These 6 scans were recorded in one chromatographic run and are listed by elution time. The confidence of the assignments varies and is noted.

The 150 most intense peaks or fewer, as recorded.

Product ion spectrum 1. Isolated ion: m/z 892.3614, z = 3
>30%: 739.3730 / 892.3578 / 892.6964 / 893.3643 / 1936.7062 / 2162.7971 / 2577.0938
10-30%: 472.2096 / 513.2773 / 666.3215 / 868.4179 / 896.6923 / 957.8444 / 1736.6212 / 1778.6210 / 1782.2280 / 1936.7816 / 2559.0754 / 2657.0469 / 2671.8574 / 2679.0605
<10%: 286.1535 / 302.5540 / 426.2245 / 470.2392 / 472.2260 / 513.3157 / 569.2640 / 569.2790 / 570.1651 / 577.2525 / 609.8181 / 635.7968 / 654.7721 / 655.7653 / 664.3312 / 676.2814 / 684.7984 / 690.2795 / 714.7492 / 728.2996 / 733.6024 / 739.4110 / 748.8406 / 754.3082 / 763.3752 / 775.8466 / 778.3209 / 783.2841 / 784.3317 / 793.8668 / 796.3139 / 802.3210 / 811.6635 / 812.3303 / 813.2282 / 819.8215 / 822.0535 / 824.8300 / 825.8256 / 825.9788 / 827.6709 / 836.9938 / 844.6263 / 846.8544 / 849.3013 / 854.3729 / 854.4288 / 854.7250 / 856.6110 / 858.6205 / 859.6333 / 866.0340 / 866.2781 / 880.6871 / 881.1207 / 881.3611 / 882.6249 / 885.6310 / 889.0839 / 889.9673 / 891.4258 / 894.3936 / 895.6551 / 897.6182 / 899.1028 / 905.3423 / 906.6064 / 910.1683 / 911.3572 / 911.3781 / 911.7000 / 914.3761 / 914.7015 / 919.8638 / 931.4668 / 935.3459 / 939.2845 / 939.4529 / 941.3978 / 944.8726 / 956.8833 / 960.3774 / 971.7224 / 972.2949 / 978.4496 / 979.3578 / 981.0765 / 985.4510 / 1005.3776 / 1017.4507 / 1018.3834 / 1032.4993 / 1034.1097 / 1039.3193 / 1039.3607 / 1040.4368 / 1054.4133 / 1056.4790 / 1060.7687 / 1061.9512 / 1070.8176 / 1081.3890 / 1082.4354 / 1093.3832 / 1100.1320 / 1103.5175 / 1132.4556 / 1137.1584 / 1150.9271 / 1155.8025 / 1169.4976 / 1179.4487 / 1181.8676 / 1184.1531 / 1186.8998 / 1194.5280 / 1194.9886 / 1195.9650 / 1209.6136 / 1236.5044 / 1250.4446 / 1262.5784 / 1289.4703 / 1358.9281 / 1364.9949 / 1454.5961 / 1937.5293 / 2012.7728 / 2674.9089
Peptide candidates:
1) REEGPPPPS(ph)PDGAS(ph)SDAEPEPPSGR - 45%
2) REEGPPPPS(ph)PDGASS(ph)DAEPEPPSGR - 40%
3) anything else - 15%
These differ only in where the modification sits.
Ions assigned under the best match:
mz,ion
892.6964,precursor^3 isotope
892.3578,precursor^3
739.3730,y7
2162.7971,b20
1936.7062,b18
513.2773,y5
666.3215,b6
868.4179,y8
1736.6212,b16
472.2096,b4
763.3752,b7
939.4529,y9
569.2640,b5
775.8466,y16-98^2
1005.3776,y19^2
819.8215,b16-98^2
919.8638,b18-98^2
690.2795,y13^2
286.1535,b2
824.8300,y16^2

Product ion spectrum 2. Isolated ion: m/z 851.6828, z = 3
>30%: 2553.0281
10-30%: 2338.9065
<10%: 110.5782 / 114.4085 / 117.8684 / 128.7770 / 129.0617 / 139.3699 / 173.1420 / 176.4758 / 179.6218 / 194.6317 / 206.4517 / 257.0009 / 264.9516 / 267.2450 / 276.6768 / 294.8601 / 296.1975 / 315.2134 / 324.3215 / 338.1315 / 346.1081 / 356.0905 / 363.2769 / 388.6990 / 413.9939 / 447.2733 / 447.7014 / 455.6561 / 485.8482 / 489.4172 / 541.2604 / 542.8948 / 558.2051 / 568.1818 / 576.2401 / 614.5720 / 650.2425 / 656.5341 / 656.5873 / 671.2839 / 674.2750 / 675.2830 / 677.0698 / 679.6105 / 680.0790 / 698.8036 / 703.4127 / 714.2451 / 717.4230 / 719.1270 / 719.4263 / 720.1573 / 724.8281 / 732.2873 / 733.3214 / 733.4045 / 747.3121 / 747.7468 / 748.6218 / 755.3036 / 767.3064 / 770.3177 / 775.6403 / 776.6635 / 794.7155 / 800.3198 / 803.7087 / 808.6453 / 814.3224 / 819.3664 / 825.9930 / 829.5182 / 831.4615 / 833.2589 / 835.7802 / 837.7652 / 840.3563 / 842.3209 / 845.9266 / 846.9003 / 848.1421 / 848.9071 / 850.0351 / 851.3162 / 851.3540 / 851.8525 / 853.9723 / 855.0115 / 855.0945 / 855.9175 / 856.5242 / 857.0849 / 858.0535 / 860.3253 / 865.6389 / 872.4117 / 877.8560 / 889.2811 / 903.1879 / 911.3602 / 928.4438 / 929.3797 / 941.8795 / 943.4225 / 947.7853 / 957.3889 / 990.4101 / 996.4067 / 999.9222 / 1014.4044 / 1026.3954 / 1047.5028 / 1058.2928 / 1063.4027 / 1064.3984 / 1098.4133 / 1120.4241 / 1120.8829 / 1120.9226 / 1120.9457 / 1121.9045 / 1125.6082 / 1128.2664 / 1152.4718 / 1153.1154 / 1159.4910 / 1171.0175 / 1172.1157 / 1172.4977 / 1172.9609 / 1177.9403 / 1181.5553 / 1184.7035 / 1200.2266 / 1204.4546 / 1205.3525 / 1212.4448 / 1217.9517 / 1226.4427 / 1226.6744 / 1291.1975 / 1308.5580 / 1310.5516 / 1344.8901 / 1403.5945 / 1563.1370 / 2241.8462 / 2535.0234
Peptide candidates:
1) LTVNY(ph)EQC(cam)ASGVHGPEGFHY(ph)K - 90%
Ions assigned:
mz,ion
2553.0281,precursor
2338.9065,y19
1120.9226,y18^2 isotope
733.3214,y13^2
1120.4241,y18^2
671.2839,b5
957.3889,y7
576.2401,y9^2
1063.4027,y17^2
770.3177,b13^2
941.8795,y16^2
800.3198,b6
674.2750,y4
296.1975,b3-18
996.4067,y8-18
1014.4044,y8
911.3602,b7-17
842.3209,y6-18

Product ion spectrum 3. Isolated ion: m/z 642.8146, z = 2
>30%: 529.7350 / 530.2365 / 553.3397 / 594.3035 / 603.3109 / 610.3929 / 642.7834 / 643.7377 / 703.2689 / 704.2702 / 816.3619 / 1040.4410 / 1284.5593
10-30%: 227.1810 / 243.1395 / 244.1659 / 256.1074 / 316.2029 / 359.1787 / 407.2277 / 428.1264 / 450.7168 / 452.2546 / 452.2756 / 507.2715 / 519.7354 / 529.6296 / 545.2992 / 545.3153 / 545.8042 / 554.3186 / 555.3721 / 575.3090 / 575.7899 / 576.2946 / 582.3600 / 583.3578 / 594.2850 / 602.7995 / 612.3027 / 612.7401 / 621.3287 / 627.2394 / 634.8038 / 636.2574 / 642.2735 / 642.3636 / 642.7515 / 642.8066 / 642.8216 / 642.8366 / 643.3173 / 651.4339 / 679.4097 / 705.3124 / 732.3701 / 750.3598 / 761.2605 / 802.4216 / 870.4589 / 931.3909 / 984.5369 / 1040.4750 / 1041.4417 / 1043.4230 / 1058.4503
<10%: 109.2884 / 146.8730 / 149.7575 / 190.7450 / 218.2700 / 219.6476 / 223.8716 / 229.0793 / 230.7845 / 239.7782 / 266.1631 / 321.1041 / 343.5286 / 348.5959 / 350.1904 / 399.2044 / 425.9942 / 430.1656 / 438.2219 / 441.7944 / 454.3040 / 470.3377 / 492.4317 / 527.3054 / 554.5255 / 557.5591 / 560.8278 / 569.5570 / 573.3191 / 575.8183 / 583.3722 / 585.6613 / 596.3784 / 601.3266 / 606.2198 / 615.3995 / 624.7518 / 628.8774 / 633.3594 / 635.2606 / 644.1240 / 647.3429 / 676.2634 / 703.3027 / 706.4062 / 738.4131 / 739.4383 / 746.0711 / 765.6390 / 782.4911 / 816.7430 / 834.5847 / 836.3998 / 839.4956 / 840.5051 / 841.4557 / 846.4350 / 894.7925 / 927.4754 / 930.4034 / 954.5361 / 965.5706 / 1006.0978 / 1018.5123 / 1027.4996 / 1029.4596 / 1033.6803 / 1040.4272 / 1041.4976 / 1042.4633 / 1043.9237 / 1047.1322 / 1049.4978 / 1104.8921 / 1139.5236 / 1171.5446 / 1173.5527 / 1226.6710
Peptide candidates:
1) LLQNLPY(ph)SEK - 99%
Ions assigned:
mz,ion
703.2689,y5
704.2702,y5 isotope
1040.4410,y8-18
816.3619,y6
529.7350,y8^2
530.2365,y8^2 isotope
1041.4417,y8-18 isotope
679.4097,b6
642.8216,precursor^2
1058.4503,y8
582.3600,b5
452.2546,b4-17
606.2198,y4
1171.5446,y9
930.4034,y7

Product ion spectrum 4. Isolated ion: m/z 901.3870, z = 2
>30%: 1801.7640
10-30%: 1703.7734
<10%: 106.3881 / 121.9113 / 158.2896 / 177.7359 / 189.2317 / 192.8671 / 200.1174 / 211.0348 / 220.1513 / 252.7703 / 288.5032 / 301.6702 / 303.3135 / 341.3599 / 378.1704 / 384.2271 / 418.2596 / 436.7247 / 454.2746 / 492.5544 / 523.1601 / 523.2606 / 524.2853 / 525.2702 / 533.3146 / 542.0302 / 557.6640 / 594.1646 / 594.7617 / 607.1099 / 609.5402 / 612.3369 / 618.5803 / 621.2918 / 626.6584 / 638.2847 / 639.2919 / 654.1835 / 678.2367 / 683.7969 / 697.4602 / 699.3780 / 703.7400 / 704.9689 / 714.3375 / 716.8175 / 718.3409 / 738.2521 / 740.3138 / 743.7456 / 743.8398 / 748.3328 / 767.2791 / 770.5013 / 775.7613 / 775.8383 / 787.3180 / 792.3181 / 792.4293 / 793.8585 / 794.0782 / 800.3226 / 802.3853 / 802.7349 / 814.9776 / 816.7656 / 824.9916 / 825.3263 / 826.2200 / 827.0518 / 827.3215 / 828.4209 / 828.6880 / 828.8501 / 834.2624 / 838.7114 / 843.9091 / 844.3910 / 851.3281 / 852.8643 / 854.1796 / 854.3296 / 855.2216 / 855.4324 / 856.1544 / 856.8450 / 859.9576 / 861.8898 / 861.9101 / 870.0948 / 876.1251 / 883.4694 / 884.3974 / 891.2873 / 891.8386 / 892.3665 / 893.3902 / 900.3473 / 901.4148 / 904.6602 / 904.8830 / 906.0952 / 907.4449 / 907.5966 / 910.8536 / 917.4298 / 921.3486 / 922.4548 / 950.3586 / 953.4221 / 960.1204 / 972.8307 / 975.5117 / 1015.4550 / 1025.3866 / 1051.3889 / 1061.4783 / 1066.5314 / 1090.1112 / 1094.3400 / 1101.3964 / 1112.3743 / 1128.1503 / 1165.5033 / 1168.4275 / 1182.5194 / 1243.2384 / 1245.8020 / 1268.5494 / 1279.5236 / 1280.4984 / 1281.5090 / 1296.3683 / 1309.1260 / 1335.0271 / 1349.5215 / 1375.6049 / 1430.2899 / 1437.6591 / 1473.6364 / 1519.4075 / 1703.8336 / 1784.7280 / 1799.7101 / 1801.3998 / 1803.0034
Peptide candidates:
1) FESSY(ph)RNSLDSFGGR - 20%
2) FESSYRNS(ph)LDSFGGR - 15%
3) FESS(ph)YRNSLDSFGGR - 15%
4) FES(ph)SYRNSLDSFGGR - 15%
5) anything else - 35%
These differ only in where the modification sits.
Ions assigned under the best match:
mz,ion
1801.7640,precursor
523.2606,y5
638.2847,y6
892.3665,precursor-18^2
639.2919,y6 isotope
1051.3889,b8
1349.5215,b11-17
1279.5236,b10

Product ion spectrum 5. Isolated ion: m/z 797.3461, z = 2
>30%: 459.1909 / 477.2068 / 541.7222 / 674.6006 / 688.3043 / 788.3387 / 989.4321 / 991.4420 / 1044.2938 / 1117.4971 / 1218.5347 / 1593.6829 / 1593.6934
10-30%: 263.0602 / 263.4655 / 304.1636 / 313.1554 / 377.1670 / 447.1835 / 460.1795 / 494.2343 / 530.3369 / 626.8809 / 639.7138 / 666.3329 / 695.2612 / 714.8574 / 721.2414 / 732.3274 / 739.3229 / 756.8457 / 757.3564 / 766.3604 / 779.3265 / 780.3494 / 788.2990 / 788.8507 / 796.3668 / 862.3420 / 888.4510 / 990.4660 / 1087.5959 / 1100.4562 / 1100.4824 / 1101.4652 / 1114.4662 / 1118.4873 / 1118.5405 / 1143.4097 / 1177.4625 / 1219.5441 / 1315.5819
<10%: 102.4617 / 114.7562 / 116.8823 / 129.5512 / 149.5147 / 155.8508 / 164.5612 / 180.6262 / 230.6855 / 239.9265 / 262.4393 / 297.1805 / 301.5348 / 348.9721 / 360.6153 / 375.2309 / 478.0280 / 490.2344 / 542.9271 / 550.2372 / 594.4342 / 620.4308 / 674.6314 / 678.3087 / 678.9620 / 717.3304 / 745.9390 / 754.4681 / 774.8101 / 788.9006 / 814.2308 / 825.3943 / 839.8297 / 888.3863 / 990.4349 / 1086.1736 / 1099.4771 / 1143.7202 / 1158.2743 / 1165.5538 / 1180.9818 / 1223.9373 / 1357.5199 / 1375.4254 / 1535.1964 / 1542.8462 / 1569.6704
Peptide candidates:
1) DM(ox)LTQTY(ph)DLIER - 99%
Ions assigned:
mz,ion
989.4321,y7
1593.6934,precursor
688.3043,b6-18
788.3387,precursor-18^2
477.2068,b4
1218.5347,y9
1117.4971,y8
459.1909,b4-18
530.3369,y4
788.8507,precursor-17^2
1219.5441,y9 isotope
1177.4625,b9
304.1636,y2
1100.4562,y8-17
1099.4771,y8-18
888.3863,y6
550.2372,y8-18^2
990.4349,y7 isotope
490.2344,int. M(ox)LTQ

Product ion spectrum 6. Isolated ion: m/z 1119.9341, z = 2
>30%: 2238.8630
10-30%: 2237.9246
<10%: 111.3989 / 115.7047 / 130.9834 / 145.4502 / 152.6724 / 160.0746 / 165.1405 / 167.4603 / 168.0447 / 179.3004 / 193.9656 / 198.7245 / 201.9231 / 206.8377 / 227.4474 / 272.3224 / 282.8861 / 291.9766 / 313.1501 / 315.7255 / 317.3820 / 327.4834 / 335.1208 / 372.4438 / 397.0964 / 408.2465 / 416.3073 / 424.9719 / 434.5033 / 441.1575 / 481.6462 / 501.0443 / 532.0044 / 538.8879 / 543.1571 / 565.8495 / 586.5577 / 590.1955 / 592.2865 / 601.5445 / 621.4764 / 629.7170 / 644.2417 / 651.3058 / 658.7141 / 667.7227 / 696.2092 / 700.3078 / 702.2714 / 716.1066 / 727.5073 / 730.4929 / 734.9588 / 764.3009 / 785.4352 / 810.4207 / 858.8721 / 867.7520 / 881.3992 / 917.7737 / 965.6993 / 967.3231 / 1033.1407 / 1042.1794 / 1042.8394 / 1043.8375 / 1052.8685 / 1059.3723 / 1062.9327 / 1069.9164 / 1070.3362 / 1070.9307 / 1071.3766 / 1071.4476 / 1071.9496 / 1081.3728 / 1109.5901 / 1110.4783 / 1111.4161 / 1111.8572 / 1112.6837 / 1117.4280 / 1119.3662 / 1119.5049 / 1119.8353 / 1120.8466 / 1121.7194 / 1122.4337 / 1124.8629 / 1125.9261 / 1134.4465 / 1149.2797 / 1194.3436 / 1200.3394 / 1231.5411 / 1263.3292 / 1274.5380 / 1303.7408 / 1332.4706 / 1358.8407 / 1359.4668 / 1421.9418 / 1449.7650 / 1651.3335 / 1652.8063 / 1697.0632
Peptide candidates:
1) TPEELDDS(ph)DFETEDFDVR - 45%
2) T(ph)PEELDDSDFETEDFDVR - 15%
3) anything else - 40%
These differ only in where the modification sits.
Ions assigned under the best match:
mz,ion
2238.8630,precursor
651.3058,y5
881.3992,y7
1070.9307,precursor-98^2
1111.4161,precursor-17^2
967.3231,b8

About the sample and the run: Source organism: Homo sapiens. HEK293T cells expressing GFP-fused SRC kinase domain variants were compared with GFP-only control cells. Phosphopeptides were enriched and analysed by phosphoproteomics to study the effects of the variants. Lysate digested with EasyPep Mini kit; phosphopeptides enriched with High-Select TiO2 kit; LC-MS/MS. The sample: strain: HEK293T; material: cell lysate; extract: TiO2 phosphopeptide enrichment. Protease used: trypsin.